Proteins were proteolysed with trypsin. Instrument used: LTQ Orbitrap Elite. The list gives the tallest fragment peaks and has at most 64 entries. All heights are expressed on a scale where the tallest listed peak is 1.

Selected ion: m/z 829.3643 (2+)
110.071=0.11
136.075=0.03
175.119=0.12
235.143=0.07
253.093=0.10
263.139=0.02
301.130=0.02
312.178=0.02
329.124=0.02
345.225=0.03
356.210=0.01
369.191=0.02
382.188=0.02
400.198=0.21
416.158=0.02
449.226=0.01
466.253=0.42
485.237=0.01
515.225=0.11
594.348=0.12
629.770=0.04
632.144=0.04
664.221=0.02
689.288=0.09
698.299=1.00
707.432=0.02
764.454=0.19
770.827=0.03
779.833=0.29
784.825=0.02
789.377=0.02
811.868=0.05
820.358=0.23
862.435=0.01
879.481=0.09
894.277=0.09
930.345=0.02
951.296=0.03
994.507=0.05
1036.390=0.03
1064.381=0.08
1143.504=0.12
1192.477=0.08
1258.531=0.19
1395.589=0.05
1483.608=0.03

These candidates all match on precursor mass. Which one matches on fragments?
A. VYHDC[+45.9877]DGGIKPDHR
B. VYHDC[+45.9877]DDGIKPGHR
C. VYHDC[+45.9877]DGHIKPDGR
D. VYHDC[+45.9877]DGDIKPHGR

Answer: B (VYHDC[+45.9877]DDGIKPGHR). Series b and y, matched ions: 15 for A, 23 for B, 14 for C and 20 for D.

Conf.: 0.99
What each peak is: 110.071 imm H | 136.075 imm Y | 175.119 y_1 | 235.143 a_2 | 253.093 internal HD | 263.139 b_2 | 301.130 internal YH | 312.178 y_2 | 382.188 b_3-H2O | 400.198 b_3 | 416.158 internal YHD | 449.226 y_4-NH3 | 466.253 y_4 | 515.225 b_4 | 594.348 y_5 | 629.770 y_11++ | 664.221 b_5 | 689.288 y_12-H2O++ | 698.299 y_12++ | 707.432 y_6 | 764.454 y_7 | 770.827 y_13-H2O++ | 779.833 y_13++ | 820.358 prec-H2O++ | 879.481 y_8 | 894.277 b_7 | 951.296 b_8 | 994.507 y_9 | 1036.390 a_9 | 1064.381 b_9 | 1143.504 y_10 | 1192.477 b_10 | 1258.531 y_11 | 1395.589 y_12 | 1483.608 b_13